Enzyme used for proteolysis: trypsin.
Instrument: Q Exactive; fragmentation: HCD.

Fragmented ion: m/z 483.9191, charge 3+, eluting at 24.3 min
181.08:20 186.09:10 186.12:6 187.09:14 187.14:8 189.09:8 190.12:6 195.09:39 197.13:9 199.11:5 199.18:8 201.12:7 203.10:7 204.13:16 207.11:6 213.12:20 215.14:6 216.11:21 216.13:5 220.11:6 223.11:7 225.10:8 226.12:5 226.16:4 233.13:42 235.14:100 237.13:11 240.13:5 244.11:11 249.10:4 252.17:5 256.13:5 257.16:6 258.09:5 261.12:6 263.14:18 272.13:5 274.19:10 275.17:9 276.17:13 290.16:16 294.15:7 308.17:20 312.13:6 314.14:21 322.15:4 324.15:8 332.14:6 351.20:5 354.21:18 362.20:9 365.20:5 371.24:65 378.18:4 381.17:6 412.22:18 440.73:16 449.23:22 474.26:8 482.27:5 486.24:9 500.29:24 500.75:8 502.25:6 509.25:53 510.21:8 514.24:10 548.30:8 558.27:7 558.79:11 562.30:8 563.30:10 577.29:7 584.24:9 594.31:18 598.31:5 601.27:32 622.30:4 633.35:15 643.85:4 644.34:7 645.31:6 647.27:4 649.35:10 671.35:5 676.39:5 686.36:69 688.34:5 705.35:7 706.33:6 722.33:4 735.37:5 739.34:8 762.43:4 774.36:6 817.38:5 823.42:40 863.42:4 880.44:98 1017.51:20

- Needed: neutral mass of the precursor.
  M = (m/z − 1.00728) × 3 = 1448.735 Da.

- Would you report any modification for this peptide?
  No reportable modification.

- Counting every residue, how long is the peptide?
  12 amino acid residues.

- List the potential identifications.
  YVAVHGHWEPVR (99%)

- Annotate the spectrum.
  * 186.12 = y(3)^2+
* 195.09 = int. HG
* 197.13 = int. PV
* 235.14 = a(2)
* 237.13 = int. VH
* 257.16 = y(2)-NH3
* 263.14 = b(2)
* 274.19 = y(2)
* 294.15 = int. VHG
* 308.17 = int. AVH
* 324.15 = int. HW
* 332.14 = int. HGH
* 354.21 = y(3)-NH3
* 371.24 = y(3)
* 381.17 = int. GHW
* 412.22 = y(6)^2+
* 440.73 = y(7)^2+
* 482.27 = y(4)-H2O
* 509.25 = y(8)^2+
* 510.21 = int. GHWE
* 558.79 = y(9)^2+
* 594.31 = y(10)^2+
* 643.85 = y(11)^2+
* 686.36 = y(5)
* 823.42 = y(6)
* 863.42 = y(7)-NH3
* 880.44 = y(7)
* 1017.51 = y(8)

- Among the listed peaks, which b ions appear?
  b2.